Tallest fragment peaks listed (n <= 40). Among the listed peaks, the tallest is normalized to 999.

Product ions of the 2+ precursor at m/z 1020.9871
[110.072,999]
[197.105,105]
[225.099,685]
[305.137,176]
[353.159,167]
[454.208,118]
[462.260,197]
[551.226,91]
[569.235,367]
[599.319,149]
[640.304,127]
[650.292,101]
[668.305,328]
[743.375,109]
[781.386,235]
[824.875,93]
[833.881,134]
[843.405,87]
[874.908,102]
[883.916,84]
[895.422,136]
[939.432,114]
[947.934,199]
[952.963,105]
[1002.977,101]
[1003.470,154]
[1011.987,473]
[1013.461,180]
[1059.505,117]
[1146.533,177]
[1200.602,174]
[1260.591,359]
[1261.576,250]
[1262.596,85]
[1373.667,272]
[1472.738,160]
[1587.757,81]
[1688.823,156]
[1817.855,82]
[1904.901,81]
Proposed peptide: HSQTDVINSSTQGSHSVEK
ID confidence: 99%
Other possibilities: none found
Modified residues: none
Elemental formula: C82H133N27O34
Backbone bonds with an ion: 13 of 18
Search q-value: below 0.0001
Precursor neutral mass: 2039.960 Da
Order taken from the database: H1-S2, S10-Q12, G13-S14, V17-E18
Ion assignments: 110.07 is imm(H) | 197.11 is a2 | 225.10 is b2 | 353.16 is b3 | 454.21 is b4 | 462.26 is y4 | 551.23 is b5-18 | 569.24 is b5 | 599.32 is y5 | 640.30 is a6 | 650.29 is b6-18 | 668.31 is b6 | 743.38 is y7 | 781.39 is b7 | 824.88 is b16-18^2 | 833.88 is b16^2 | 874.91 is b17-17^2 | 895.42 is b8 | 939.43 is b18-17^2 | 947.93 is b18^2 | 1011.99 is p-18^2 | 1059.51 is y10 | 1146.53 is y11 | 1260.59 is y12 | 1373.67 is y13 | 1472.74 is y14 | 1587.76 is y15 | 1688.82 is y16

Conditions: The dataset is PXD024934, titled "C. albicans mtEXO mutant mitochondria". Source species: Candida albicans. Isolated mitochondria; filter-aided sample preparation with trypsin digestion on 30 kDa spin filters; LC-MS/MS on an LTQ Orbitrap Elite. Sample conditions: material: isolated mitochondria; extract: FASP trypsin digest. Peptides were produced with trypsin as the protease. The instrument was LTQ Orbitrap Elite, and the fragmentation method was HCD.